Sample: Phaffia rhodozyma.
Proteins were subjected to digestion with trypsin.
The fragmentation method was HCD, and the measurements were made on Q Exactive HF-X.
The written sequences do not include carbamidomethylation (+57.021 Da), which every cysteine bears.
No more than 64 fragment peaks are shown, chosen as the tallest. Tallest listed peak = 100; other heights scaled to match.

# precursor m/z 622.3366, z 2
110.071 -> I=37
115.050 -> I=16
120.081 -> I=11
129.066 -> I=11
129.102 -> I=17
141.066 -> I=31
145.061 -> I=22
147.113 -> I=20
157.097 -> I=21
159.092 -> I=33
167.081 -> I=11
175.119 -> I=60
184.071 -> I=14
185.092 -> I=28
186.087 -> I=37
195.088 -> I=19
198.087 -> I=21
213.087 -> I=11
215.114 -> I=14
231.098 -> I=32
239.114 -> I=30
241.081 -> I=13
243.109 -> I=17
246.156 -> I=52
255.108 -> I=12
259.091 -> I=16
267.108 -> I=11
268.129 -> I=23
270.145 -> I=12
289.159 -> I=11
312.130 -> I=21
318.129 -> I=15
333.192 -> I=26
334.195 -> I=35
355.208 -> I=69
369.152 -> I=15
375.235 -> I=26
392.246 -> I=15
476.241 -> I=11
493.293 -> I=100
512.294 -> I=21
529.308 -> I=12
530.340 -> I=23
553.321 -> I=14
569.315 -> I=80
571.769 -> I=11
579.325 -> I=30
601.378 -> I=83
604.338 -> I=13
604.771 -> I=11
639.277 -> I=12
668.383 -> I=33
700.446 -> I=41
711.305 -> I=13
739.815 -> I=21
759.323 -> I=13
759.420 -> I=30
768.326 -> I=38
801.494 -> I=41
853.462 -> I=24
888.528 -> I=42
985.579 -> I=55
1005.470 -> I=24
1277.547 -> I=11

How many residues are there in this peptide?
The peptide has 10 residues.

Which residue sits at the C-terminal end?
That is arginine (R).

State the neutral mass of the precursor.
With 1.00728 as the proton mass, (m/z − 1.00728) × 2 = 1242.659 Da.

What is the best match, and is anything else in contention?
EEPSTVAK[+114.0429]LR
Probability: 99%

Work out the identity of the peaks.
y1 +R	175.119
y3 +K[+114.0429]L	530.340
y4 +A	601.378
y5 +V	700.446
y6 +T	801.494
y7 +S	888.528
y8 +P	985.579
y8^2+	493.293
b2 +EE	259.091
y6-18^2+	392.246
b2-18	241.081
a2	231.098